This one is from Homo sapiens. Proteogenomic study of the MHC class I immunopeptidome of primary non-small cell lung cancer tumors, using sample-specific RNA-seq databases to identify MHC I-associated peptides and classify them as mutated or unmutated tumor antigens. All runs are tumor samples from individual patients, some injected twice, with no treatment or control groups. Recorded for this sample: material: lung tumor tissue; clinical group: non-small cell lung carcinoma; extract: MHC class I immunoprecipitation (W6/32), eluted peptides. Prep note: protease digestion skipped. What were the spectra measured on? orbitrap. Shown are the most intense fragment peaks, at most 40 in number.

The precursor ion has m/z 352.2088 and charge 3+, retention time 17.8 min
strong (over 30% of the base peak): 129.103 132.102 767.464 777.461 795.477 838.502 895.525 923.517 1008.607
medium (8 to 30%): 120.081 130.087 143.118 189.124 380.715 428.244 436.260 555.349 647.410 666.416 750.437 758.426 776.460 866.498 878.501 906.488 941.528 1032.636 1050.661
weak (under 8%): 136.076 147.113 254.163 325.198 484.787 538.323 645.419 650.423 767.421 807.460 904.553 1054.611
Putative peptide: RPRQKEAGL (firm, 99%)
Mods: none
Calculated monoisotopic mass: 1053.6043 Da
Mass error: +0.2 ppm
Explained intensity: 44%
Bond coverage: 5 of 8
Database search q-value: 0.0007
Species: Homo sapiens
Measured neutral mass: 1053.605 Da
Interpreted peaks: y1 (132.102) | y2 (189.124) | b2 (254.163) | b5-17^2 (325.198) | b4 (538.323) | b5 (666.416) | a7 (838.502) | b7 (866.498) | a8 (895.525) | b8-17 (906.488) | b8 (923.517) | precursor (1054.611)